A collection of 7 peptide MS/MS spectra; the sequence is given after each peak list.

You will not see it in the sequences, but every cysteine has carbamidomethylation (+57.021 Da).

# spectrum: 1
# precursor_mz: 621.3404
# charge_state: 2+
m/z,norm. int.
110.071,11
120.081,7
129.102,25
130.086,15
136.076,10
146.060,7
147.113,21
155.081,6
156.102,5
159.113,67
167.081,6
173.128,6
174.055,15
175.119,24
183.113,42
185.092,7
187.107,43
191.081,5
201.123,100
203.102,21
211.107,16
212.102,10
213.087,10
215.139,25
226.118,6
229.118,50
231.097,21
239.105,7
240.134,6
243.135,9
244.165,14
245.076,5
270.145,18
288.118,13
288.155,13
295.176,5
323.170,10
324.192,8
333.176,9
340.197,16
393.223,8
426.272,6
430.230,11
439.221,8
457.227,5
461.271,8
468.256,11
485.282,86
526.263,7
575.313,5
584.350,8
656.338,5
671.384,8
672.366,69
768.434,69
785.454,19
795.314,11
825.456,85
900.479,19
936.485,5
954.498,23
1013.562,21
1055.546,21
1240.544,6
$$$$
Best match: EVLDLPNKGEK
Probability correct: 0.99
Chemical formula: C54H92N14O19 | Error: -0.1 ppm | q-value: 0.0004 | From protein: SFRICE_020526 (SFRICE_020526, A0A2H1VDS7)
Interpreted peaks:
y1	147.113
y3	333.176
y4	461.271
y5	575.313
y6	672.366
y7	785.454
y8	900.479
y9	1013.562
b2	229.118
b4	457.227
y1-H2O	129.102
y1-NH3	130.086
b2-H2O	211.107
b3-H2O	324.192
b4-H2O	439.221
a2	201.123
internal-PNK	340.197
internal-PNKGE	526.263

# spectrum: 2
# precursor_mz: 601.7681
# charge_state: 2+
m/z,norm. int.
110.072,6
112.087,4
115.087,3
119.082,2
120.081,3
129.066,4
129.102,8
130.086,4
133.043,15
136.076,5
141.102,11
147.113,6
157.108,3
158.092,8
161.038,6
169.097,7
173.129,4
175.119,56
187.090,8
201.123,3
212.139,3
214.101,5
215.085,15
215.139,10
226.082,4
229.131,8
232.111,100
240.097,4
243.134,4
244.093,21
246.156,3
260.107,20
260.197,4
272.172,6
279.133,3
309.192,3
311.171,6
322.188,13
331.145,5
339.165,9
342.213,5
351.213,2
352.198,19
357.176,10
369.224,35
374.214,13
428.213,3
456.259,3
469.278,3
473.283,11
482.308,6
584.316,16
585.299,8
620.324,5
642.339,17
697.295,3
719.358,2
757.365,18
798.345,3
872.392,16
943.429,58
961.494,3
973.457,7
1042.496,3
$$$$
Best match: CVADDCLPPR
Probability correct: 0.99
Chemical formula: C48H79N15O17S2 | Error: -0.3 ppm | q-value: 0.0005
Interpreted peaks:
y1	175.119
y2	272.172
y3	369.224
y4	482.308
y5	642.339
y6	757.365
y7	872.392
y8	943.429
y9	1042.496
b2	260.107
b3	331.145
y1-H2O	157.108
y1-NH3	158.092
y3-H2O	351.213
y3-NH3	352.198
a1	133.043
a2	232.111
Imm-R-NH3	112.087

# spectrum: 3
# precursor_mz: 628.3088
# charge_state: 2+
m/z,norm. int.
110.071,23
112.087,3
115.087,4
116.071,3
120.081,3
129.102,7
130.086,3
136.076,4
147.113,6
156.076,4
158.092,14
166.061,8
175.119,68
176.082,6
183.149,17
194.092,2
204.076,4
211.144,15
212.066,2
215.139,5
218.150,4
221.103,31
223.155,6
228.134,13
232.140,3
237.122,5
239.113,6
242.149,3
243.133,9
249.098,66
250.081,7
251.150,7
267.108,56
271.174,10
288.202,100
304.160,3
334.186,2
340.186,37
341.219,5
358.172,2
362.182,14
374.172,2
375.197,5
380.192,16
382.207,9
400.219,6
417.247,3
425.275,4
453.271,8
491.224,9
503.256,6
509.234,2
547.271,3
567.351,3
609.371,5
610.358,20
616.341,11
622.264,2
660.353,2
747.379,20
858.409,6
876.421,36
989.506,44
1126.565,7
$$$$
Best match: EHLEMLQAER
Probability correct: 0.99
Chemical formula: C52H86N16O18S | Error: +0.3 ppm | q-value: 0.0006
Interpreted peaks:
y1	175.119
y2	304.160
y3	375.197
y4	503.256
y5	616.341
y6	747.379
y7	876.421
y8	989.506
y9	1126.565
b2	267.108
b3	380.192
b4	509.234
y1-NH3	158.092
y3-NH3	358.172
y7-H2O	858.409
b2-H2O	249.098
b3-H2O	362.182
b4-H2O	491.224
b5-H2O	622.264
a2	239.113
internal-LE-CO	215.139
internal-HL-CO	223.155
internal-LQ	242.149
internal-LE	243.133
internal-HL	251.150
internal-LEM	374.172
Imm-H	110.071
Imm-R-NH3	112.087

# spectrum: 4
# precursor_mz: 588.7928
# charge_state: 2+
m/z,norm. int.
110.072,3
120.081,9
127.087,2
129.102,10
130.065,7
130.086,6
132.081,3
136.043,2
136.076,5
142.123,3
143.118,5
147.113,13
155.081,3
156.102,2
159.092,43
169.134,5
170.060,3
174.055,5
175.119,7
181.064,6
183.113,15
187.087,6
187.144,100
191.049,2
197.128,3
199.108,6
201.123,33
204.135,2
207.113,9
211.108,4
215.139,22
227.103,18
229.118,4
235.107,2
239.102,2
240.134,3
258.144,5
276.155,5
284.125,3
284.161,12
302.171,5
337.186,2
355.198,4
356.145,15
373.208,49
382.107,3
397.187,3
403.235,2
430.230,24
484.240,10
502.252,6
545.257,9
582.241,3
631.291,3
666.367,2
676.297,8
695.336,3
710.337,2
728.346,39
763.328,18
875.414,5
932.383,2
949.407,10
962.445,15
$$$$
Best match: TLSFPEEPEK
Probability correct: 0.99
Chemical formula: C53H81N11O19 | Error: +0.0 ppm | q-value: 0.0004
Interpreted peaks:
y1	147.113
y2	276.155
y3	373.208
y4	502.252
y5	631.291
y6	728.346
y7	875.414
y8	962.445
b2	215.139
b3	302.171
y1-H2O	129.102
y1-NH3	130.086
y2-H2O	258.144
y3-H2O	355.198
y4-H2O	484.240
y6-H2O	710.337
b2-H2O	197.128
b3-H2O	284.161
a2	187.144
internal-LS-H2O	183.113
internal-PE-CO	199.108
internal-LS	201.123
internal-SF-CO	207.113
internal-PE	227.103
internal-SF	235.107
internal-PEE	356.145
internal-PEEPE	582.241
Imm-F	120.081

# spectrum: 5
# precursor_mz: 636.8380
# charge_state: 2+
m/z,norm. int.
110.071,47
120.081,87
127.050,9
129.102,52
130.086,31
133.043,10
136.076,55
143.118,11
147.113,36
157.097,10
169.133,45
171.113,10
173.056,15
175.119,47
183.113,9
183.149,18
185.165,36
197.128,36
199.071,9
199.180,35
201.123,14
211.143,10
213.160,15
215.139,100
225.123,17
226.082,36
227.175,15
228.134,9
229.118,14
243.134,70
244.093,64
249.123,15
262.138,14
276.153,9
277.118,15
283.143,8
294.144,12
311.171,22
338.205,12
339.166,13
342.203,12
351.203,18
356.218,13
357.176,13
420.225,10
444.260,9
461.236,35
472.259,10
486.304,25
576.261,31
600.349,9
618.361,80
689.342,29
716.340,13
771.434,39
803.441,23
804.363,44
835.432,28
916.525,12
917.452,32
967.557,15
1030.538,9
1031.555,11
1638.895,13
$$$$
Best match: ELLIDLDGQEK
Probability correct: 0.99
Chemical formula: C55H93N13O21 | Error: +0.4 ppm | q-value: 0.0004
Interpreted peaks:
y1	147.113
y2	276.153
y4	461.236
y5	576.261
y6	689.342
y7	804.363
y8	917.452
y9	1030.538
b2	243.134
b3	356.218
y1-H2O	129.102
y1-NH3	130.086
b2-H2O	225.123
b3-H2O	338.205
a2	215.139
internal-LID	342.203

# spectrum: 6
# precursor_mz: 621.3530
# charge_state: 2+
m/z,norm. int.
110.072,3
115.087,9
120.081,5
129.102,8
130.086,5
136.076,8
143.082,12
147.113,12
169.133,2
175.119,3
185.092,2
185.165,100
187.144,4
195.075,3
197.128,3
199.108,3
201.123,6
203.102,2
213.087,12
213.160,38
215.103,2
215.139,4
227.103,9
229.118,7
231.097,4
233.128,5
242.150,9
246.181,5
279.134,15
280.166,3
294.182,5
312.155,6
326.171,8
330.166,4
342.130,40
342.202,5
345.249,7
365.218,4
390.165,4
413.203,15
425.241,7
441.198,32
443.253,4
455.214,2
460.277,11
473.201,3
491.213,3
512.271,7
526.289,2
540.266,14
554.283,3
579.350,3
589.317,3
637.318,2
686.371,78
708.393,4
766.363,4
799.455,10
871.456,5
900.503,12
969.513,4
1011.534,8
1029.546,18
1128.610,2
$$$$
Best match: LVETLPEDVVK
Probability correct: 0.99
Chemical formula: C56H96N12O19 | Error: -0.0 ppm | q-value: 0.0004
Interpreted peaks:
y1	147.113
y2	246.181
y3	345.249
y4	460.277
y5	589.317
y6	686.371
y7	799.455
y8	900.503
y9	1029.546
y10	1128.610
b2	213.160
b3	342.202
b4	443.253
y1-H2O	129.102
y1-NH3	130.086
y9-H2O	1011.534
b4-H2O	425.241
a2	185.165
internal-TL-CO	187.144
internal-TL-H2O	197.128
internal-PE-CO	199.108
internal-VE-CO	201.123
internal-ET-CO	203.102
internal-ET-H2O	213.087
internal-DV	215.103
internal-TL	215.139
internal-PE	227.103
internal-VE	229.118
internal-ET	231.097
internal-VET-H2O	312.155
internal-VET	330.166
internal-PED	342.130
internal-PEDV	441.198
internal-LPED	455.214
internal-PEDVV	540.266

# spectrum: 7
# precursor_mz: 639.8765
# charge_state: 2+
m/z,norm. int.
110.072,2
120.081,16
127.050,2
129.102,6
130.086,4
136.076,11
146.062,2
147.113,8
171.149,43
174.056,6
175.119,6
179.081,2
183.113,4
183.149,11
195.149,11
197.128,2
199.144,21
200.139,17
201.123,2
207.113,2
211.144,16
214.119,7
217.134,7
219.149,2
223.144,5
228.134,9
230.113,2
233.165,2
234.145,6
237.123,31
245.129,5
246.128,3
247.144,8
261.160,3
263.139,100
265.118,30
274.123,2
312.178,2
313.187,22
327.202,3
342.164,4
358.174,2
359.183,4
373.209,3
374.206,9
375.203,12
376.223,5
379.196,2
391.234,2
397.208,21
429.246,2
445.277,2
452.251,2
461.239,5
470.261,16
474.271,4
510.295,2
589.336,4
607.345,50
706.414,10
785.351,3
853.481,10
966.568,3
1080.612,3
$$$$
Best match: VVNLFVPIYSK
Probability correct: 0.99
Chemical formula: C63H99N13O15 | Error: +0.1 ppm | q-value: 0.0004
Interpreted peaks:
y1	147.113
y2	234.145
y3	397.208
y4	510.295
y5	607.345
y6	706.414
y7	853.481
y8	966.568
y9	1080.612
b2	199.144
b3	313.187
y1-H2O	129.102
y1-NH3	130.086
y3-H2O	379.196
y5-H2O	589.336
a2	171.149
internal-VNL	327.202
internal-PIY	374.206
internal-NLF	375.203
internal-PIYS	461.239
internal-VNLF	474.271
Imm-F	120.081
Imm-Y	136.076

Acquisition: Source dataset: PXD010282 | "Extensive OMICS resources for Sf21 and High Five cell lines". The study covers Spodoptera frugiperda and Trichoplusia ni. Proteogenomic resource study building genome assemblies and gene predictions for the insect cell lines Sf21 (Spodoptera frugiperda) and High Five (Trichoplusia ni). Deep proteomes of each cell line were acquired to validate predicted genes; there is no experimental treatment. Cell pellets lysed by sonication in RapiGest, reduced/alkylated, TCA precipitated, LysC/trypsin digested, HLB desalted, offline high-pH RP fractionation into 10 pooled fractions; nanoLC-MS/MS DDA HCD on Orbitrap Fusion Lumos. The digestion used trypsin. Fragment m/z values are singly charged equivalents where a charge could be assigned, and as recorded otherwise.